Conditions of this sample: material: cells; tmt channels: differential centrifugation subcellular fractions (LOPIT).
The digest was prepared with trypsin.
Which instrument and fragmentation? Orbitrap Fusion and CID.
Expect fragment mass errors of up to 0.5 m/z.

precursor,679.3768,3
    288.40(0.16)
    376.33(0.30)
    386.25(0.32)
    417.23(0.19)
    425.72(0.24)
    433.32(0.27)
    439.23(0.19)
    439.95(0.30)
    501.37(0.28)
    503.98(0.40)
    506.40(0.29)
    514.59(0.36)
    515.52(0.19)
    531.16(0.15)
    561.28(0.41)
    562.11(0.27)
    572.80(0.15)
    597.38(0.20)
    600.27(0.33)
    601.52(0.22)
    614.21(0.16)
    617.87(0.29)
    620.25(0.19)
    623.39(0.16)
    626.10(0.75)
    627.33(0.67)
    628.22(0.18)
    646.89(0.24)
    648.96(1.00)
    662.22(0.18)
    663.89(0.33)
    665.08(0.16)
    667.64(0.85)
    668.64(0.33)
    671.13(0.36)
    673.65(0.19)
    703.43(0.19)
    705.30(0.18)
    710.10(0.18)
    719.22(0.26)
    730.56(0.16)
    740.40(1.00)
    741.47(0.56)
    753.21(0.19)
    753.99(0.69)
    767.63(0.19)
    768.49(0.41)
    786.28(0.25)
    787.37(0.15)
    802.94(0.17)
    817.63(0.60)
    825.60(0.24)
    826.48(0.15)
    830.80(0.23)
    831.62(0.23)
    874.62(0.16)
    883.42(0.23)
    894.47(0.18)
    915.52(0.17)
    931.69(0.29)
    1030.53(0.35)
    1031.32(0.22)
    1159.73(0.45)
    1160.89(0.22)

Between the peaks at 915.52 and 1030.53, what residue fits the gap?
The observed gap, 115.01, agrees with the residue mass of aspartate (D), 115.03.

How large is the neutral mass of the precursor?
2035.109 Da; that is (m/z − 1.00728) times 3.

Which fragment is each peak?
501.37 (y4+); 600.27 (y5+ +V); 786.28 (y6+ +W); 915.52 (y7+ +E); 1030.53 (y8+ +D); 1159.73 (y9+ +E); 648.96 (y10++ +H); 705.30 (y11++ +I); 740.40 (b5+); 503.98 (b7++ +HE); 561.28 (b8++ +D); 626.10 (b9++ +E); 719.22 (b10++ +W); 825.60 (b12++ +VN); 931.69 (b14++ +IV); 710.10 (b10-H2O++); 439.23 (b6++ or b2-H2O+); 768.49 (b11++ or y6-H2O+); 673.65 (precursor-H2O+++); 741.47 (b5+ 13C); 787.37 (y6+ 13C); 1160.89 (y9+ 13C)

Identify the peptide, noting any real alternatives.
[TMT6plex]-LNGIIHEDEWVNIVR (0.99)

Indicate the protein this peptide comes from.
EF hand protein (PAPYR_4565, A0ABQ8UJW3), residues 352 to 366.

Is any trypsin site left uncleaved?
The peptide contains none.

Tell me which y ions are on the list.
y4, y5, y6, y7, y8, y9, y10 and y11.